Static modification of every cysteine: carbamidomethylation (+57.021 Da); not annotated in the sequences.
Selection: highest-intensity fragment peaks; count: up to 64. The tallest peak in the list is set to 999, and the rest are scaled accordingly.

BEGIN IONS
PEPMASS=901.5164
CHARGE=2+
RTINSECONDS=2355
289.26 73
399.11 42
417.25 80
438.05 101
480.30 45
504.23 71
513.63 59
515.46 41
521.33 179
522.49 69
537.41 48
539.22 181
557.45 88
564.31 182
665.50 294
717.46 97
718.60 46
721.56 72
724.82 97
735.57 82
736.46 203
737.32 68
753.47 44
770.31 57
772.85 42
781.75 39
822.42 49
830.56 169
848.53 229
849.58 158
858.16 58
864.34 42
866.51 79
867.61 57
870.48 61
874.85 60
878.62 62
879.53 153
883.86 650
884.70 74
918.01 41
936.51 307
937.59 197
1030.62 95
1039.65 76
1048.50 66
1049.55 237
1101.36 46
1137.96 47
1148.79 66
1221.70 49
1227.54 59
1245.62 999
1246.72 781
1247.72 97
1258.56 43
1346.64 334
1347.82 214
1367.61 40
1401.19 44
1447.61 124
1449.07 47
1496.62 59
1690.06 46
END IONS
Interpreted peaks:
y3: 289.26
y4: 417.25
y5: 564.31
y6: 665.50
y7: 736.46
y9: 936.51
y10: 1049.55
y11: 1148.79
y12: 1245.62
y13: 1346.64
y14: 1447.61
y14²⁺: 724.82
b6: 557.45
b8: 753.47
b9: 866.51
b12: 1137.96
y4-H2O: 399.11
b5-H2O: 438.05
b6-H2O: 539.22
b8-H2O: 735.57
b9-H2O: 848.53
y7 13C: 737.32
y9 13C: 937.59
y12 13C: 1246.72
y13 13C: 1347.82
Candidates, best first:
1. IGALTTPVLSIATFQGGR (very strong)
Mods: none
Error: +4.7 ppm
Matched intensity: 61%
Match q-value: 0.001
Taxon: Trypanosoma brucei
Order taken from the database: I1-L4, S10-I11, G16-R18

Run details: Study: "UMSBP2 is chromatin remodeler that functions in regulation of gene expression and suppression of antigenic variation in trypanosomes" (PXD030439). The sample material stems from Trypanosoma brucei. Experimental condition: material: cell lysate; treatment: affinity pull-down with TbUMSBP2 bait; extract: high-salt eluate, SDS-PAGE gel band, tryptic digest. Digestion of the proteins employed trypsin. Mass spectrometer LTQ Orbitrap, fragmentation CID. Fragment tolerance: 0.5 m/z.